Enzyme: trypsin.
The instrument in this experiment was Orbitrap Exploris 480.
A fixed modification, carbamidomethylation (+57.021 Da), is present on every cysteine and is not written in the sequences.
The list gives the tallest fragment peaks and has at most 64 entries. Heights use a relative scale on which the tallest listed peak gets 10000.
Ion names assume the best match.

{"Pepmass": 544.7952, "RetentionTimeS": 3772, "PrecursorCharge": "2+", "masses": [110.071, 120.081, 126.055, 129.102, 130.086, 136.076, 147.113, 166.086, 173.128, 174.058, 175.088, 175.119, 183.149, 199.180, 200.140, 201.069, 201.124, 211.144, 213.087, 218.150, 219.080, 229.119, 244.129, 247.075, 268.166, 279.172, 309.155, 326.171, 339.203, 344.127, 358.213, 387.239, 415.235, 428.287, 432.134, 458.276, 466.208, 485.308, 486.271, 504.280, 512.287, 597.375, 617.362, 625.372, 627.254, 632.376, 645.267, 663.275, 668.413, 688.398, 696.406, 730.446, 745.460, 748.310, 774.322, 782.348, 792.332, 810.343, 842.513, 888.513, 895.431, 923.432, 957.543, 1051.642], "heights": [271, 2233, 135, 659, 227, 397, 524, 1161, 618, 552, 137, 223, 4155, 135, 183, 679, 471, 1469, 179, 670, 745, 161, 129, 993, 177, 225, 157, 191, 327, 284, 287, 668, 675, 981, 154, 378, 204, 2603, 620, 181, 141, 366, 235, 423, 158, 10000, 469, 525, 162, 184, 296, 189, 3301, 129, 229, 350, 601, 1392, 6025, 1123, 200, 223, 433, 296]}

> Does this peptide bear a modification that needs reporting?
No reportable modification.

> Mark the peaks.
147.113: y1 +K; 218.150: y2 +A; 428.287: y4 +PI; 485.308: y5 +G; 632.376: y6 +F; 745.460: y7 +I; 842.513: y8 +P; 957.543: y9 +D; 247.075: b2 +MD; 344.127: b3 +P; 129.102: y1-H2O; 130.086: y1-NH3; 200.140: y2-H2O; 201.124: y2-NH3; 219.080: a2; 183.149: internal-PI-CO; 211.144: internal-PI; 213.087: internal-DP; 268.166: internal-GPI; 326.171: internal-DPI; 339.203: internal-GPIA; 358.213: internal-PIF; 415.235: internal-PIFG; 512.287: internal-PIFGP; 625.372: internal-PIFGPI; 120.081: imm F

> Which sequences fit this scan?
MDPIFGPIAK [0.99]

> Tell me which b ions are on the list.
b2 and b3.

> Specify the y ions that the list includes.
y1, y2, y4, y5, y6, y7, y8 and y9.